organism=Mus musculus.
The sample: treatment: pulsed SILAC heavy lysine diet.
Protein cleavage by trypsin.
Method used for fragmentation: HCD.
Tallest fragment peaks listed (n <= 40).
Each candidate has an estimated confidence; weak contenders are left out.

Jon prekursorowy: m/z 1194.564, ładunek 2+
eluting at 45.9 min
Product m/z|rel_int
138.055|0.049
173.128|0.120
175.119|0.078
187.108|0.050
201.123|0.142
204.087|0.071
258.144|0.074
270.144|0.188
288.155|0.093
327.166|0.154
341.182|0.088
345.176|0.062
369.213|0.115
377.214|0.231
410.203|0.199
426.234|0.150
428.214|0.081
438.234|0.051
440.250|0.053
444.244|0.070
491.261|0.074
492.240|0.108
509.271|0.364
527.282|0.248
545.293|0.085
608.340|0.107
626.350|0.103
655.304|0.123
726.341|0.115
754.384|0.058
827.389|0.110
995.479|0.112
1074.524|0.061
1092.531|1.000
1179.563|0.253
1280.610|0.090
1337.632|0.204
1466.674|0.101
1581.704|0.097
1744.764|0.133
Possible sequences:
#1 TVSVSAVYDEGTSPPATAYDTTR | 99%
Molecular formula: C102H158N26O40
Theoretical neutral mass: 2387.1129 Da
Matched intensity: 75%
Source protein: Collagen alpha-1(XII) chain (Col12a1, Q60847)
Residues: 1631-1653
Residues whose order the peaks leave open: T1-V2, V4-A6, P15-A16
Fragment assignments:
175.119  y1
377.214  y3
492.240  y4
655.304  y5
726.341  y6
827.389  y7
995.479  y9
1092.531  y10
1179.563  y11
1280.610  y12
1337.632  y13
1466.674  y14
1581.704  y15
1744.764  y16
201.123  b2
288.155  b3
545.293  b6
1074.524  y10-18
270.144  b3-18
369.213  b4-18
527.282  b6-18
626.350  b7-18
173.128  a2
187.108  int(VS)
258.144  int(VSA)
341.182  int(PATA)
345.176  int(SVSA)
438.234  int(PPATA)